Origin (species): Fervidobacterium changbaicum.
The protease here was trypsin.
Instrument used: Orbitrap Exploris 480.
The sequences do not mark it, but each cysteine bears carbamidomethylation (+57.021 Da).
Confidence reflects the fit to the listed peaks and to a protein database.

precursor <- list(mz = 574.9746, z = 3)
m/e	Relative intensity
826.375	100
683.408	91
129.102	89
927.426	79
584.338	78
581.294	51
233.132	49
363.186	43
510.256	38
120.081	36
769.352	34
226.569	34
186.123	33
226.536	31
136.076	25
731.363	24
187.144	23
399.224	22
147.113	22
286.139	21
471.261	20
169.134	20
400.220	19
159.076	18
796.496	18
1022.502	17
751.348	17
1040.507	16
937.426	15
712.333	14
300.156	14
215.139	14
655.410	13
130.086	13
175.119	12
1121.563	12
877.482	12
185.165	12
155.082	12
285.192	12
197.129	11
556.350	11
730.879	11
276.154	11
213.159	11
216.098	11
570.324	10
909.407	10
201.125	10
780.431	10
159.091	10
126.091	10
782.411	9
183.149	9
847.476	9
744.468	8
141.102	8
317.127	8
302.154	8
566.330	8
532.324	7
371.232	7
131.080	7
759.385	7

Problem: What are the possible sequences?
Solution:
  GKVDAIVLTGGMAFSEK (confidence 0.99)

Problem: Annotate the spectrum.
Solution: 120.081 F immonium, 129.102 y1-18, 130.086 y1-17, 131.080 int. TG-28, 147.113 y1, 159.076 int. TG, 185.165 int. IV-28, 186.123 b2, 187.144 int. LT-28, 197.129 int. LT-18, 213.159 int. IV, 215.139 int. LT, 216.098 int. TGG, 276.154 y2, 285.192 b3, 286.139 int. VDA, 300.156 int. DAI, 317.127 int. GGMA, 363.186 y3, 399.224 int. VDAI, 400.220 b4, 471.261 b5, 510.256 y4, 566.330 b6-18, 581.294 y5, 584.338 b6, 655.410 a7, 683.408 b7, 712.333 y6, 751.348 y7-18, 769.352 y7, 796.496 b8, 826.375 y8, 909.407 y9-18, 927.426 y9, 1022.502 y10-18, 1040.507 y10, 1121.563 y11-18

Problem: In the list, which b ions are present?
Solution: b2, b3, b4, b5, b6, b7 and b8.

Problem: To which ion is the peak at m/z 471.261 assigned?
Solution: What appears at m/z 471.261 is b5, namely the first 5 residues (GKVDA), charge 1+.

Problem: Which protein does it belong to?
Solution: Probable butyrate kinase (buk, A0ABX5QPS0), residues 293 to 309.